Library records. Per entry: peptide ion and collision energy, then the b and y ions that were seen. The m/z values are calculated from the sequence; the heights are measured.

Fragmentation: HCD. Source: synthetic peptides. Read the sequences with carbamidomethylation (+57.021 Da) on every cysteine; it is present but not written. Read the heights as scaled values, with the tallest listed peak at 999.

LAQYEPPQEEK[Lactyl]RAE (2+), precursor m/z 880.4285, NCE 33
185.128 , 179 b2
313.187 , 306 b3
375.199 , 49 y3
476.250 , 46 b4
529.759 , 50 y8(2+)
575.315 , 110 y4
578.286 , 302 y9(2+)
605.293 , 55 b5
833.400 , 60 y6
1058.511 , 200 y8
1155.564 , 999 y9
1284.607 , 77 y10
1447.670 , 47 y11

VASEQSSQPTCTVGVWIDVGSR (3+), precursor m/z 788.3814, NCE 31
171.113 , 260 b2
175.119 , 190 y1
258.145 , 202 b3
262.151 , 18 y2
319.172 , 142 y3
387.187 , 113 b4
416.719 , 42 y7(2+)
418.241 , 446 y4
515.246 , 218 b5
533.268 , 400 y5
544.298 , 39 y10(2+)
602.278 , 96 b6
646.352 , 351 y6
689.310 , 162 b7
725.361 , 33 y13(2+)
773.888 , 47 y14(2+)
817.369 , 276 b8
832.431 , 764 y7
914.421 , 64 b9
931.500 , 158 y8
988.521 , 999 y9
1015.469 , 73 b10
1053.500 , 6 y19(2+)
1087.589 , 195 y10
1175.500 , 8 b11
1188.637 , 117 y11
1348.668 , 49 y12
1375.616 , 4 b13
1432.637 , 4 b14
1546.768 , 7 y14

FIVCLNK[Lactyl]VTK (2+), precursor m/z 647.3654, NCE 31
147.113 , 284 y1
248.160 , 150 y2
261.160 , 999 b2
347.229 , 100 y3
360.228 , 106 b3
547.345 , 80 y4
661.388 , 235 y5
774.472 , 419 y6
1147.618 , 7 b9

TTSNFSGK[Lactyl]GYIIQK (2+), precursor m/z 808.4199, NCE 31
147.113 , 999 y1
203.103 , 366 b2
275.171 , 177 y2
388.255 , 327 y3
404.178 , 113 b4
461.274 , 21 y7(2+)
501.340 , 108 y4
558.254 , 23 b10(2+)
664.403 , 32 y5
721.424 , 241 y6
895.416 , 12 b8
921.540 , 82 y7
978.562 , 68 y8
1065.594 , 154 y9
1212.662 , 160 y10
1341.668 , 47 b12
1413.737 , 9 y12

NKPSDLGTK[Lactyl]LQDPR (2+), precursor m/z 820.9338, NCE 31
175.119 , 140 y1
243.145 , 163 b2
272.172 , 999 y2
427.230 , 1 b4
507.267 , 2 b9(2+)
515.257 , 21 y4
542.257 , 30 b5
628.341 , 4 y5
655.341 , 17 b6
699.865 , 74 y12(2+)
712.362 , 6 b7
763.912 , 20 y13(2+)
813.410 , 6 b8
828.457 , 14 y6
929.505 , 8 y7
986.527 , 68 y8
1013.526 , 26 b9
1099.611 , 30 y9
1126.610 , 1 b10
1214.638 , 10 y10
1301.670 , 15 y11
1369.696 , 99 b12
1398.722 , 211 y12

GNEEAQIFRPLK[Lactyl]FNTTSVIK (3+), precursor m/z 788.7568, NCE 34
147.113 , 605 y1
172.072 , 910 b2
260.197 , 692 y2
301.114 , 469 b3
359.265 , 133 y3
430.157 , 134 b4
446.297 , 274 y4
501.194 , 91 b5
547.345 , 125 y5
648.393 , 150 y6
660.382 , 111 y11(2+)
728.383 , 78 b12(2+)
738.433 , 283 y12(2+)
742.337 , 95 b7
762.436 , 128 y7
811.967 , 995 y13(2+)
868.509 , 830 y14(2+)
909.504 , 279 y8
932.538 , 706 y15(2+)
968.057 , 999 y16(2+)
1032.578 , 505 y17(2+)
1045.506 , 68 b9
1097.099 , 184 y18(2+)
1109.620 , 115 y9
1319.757 , 315 y11

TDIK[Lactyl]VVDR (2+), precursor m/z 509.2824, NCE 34
175.119 , 432 y1
217.082 , 289 b2
290.146 , 91 y2
330.166 , 30 b3
344.703 , 65 y5(2+)
389.214 , 261 y3
401.245 , 84 y6(2+)
488.283 , 724 y4
530.282 , 35 b4
629.350 , 9 b5
688.399 , 999 y5
801.483 , 388 y6
916.510 , 97 y7

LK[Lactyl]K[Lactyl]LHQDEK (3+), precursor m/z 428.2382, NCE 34
147.113 , 719 y1
276.155 , 995 y2
314.207 , 524 b2
328.654 , 177 y5(2+)
382.737 , 42 b5(2+)
385.196 , 64 y6(2+)
391.182 , 255 y3
446.766 , 51 b6(2+)
485.254 , 315 y7(2+)
504.280 , 143 b7(2+)
514.324 , 688 b3
519.241 , 489 y4
585.312 , 486 y8(2+)
627.408 , 45 b4
656.300 , 999 y5
764.466 , 60 b5
769.384 , 713 y6
969.500 , 282 y7
1007.552 , 21 b7

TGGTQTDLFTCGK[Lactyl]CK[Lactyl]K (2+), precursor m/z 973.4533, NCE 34
147.113 , 429 y1
159.076 , 999 b2
216.098 , 692 b3
317.146 , 553 b4
347.229 , 819 y2
445.204 , 335 b5
546.252 , 438 b6
764.397 , 410 y5
1400.655 , 775 y10

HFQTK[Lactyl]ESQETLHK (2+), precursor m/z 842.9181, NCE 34
147.113 , 55 y1
284.172 , 461 y2
285.135 , 999 b2
397.256 , 93 y3
413.193 , 150 b3
465.719 , 27 b7(2+)
498.303 , 159 y4
514.241 , 54 b4
594.270 , 54 b9(2+)
627.346 , 69 y5
636.825 , 32 y10(2+)
644.794 , 31 b10(2+)
714.357 , 145 b5
769.865 , 100 b12(2+)
774.389 , 67 y12(2+)
842.437 , 215 y7
930.432 , 68 b7
971.479 , 201 y8
1058.490 , 73 b8
1171.595 , 168 y9
1187.533 , 155 b9
1272.643 , 349 y10
1288.580 , 154 b10
1400.702 , 318 y11
1401.664 , 385 b11
1547.770 , 198 y12

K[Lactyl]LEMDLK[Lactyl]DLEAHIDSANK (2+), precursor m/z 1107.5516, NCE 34
147.113 , 95 y1
261.156 , 256 y2
314.207 , 961 b2
332.193 , 92 y3
419.225 , 287 y4
443.250 , 999 b3
534.252 , 451 y5
574.291 , 185 b4
647.336 , 316 y6
680.339 , 46 b10(2+)
689.317 , 309 b5
784.387 , 496 b12(2+)
784.395 , 496 y7
802.401 , 97 b6
855.432 , 349 y8
950.951 , 46 y16(2+)
977.477 , 45 b16(2+)
984.474 , 240 y9
1002.518 , 60 b7
1007.494 , 42 y17(2+)
1097.559 , 351 y10
1117.545 , 67 b8
1212.585 , 597 y11
1412.702 , 417 y12
1525.786 , 218 y13
1640.813 , 226 y14
1771.853 , 131 y15
1882.910 , 55 b15
1900.896 , 55 y16

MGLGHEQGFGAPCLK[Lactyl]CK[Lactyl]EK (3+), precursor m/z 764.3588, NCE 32
147.113 , 235 y1
189.069 , 50 b2
276.155 , 123 y2
318.655 , 76 y4(2+)
377.171 , 109 b7(2+)
405.682 , 69 b8(2+)
418.713 , 16 y5(2+)
479.216 , 21 b9(2+)
496.234 , 166 b5
507.727 , 35 b10(2+)
543.245 , 216 b11(2+)
555.270 , 64 y7(2+)
625.276 , 100 b6
636.302 , 133 y4
753.335 , 318 b7
995.461 , 87 y16(2+)
1008.460 , 19 b17(2+)
1014.446 , 241 b10
1080.514 , 15 y18(2+)
1085.483 , 999 b11
1182.536 , 19 b12
1342.567 , 11 b13